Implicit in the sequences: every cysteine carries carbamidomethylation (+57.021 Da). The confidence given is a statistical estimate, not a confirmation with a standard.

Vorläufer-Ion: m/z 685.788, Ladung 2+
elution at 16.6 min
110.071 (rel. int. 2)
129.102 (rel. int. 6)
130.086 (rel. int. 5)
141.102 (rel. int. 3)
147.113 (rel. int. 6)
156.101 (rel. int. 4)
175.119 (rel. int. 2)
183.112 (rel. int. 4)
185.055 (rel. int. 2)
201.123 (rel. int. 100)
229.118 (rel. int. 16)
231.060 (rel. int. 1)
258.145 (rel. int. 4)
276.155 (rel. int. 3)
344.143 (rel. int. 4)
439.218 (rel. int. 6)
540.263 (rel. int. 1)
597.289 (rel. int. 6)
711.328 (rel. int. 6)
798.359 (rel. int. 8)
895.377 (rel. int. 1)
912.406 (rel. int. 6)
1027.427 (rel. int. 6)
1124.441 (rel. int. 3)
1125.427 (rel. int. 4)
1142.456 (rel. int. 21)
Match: DIDDNSNGTYEK, probability 99%
Molecular formula: C55H83N15O26
Calculated mass: 1369.5634 Da
Intensity explained: 93%
From protein: Histone-lysine N-methyltransferase 2C (KMT2C, Q8NEZ4)
Fragment matches:
mz,ion
147.113,y1
276.155,y2
439.218,y3
540.263,y4
597.289,y5
711.328,y6
798.359,y7
912.406,y8
1027.427,y9
1142.456,y10
229.118,b2
344.143,b3
129.102,y1-H2O
130.086,y1-NH3
258.145,y2-H2O
895.377,y8-NH3
1124.441,y10-H2O
1125.427,y10-NH3
201.123,a2
231.060,internal-DD

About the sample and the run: Taxonomy: Homo sapiens. Experimental condition: strain: K562; treatment: none (nuclear proteome); extract: nuclear extract, FASP digest; method: label-free, SAX fractionation; fraction: SAX pH 6. The proteins underwent trypsin digestion. Which fragmentation method? HCD.